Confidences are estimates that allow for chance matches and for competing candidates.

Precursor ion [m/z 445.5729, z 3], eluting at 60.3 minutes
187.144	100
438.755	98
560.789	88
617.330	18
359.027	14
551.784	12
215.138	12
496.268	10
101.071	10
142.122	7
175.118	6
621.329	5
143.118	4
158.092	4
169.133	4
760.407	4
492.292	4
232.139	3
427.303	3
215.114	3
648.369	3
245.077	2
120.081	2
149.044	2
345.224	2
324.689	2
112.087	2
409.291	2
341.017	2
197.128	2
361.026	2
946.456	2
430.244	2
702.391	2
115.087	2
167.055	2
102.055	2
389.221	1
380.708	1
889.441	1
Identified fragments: 102.055 imm(E), 112.087 imm(R-NH3), 120.081 imm(F), 158.092 y1-NH3, 175.118 y1, 187.144 a2, 197.128 b2-H2O, 215.114 y2-NH3, 215.138 b2, 232.139 y2, 245.077 internal ED, 345.224 y3, 380.708 y6-NH3++, 389.221 y6++, 430.244 y7-NH3++, 438.755 y7++, 492.292 y4, 496.268 y8++, 551.784 y9-H2O++, 560.789 y9++, 617.330 y10++, 621.329 y5, 760.407 y6-NH3
Leading candidate: TIEDVREFLGR
Probability correct: 0.99
Share of listed intensity explained: 86%
Species: Homo sapiens
Observed mass: 1333.697 Da
Residues whose order the peaks leave open: none

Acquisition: Species sampled: Homo sapiens. Conditions of this sample: extract: whole proteome; method: triplex SILAC (light/medium/heavy), basic reversed-phase fractionation, Q Exactive; silac mix: light lenalidomide 1 uM, medium lenalidomide 10 uM, heavy DMSO; fraction: 09. The sample was digested using trypsin. The experiment used HCD for fragmentation.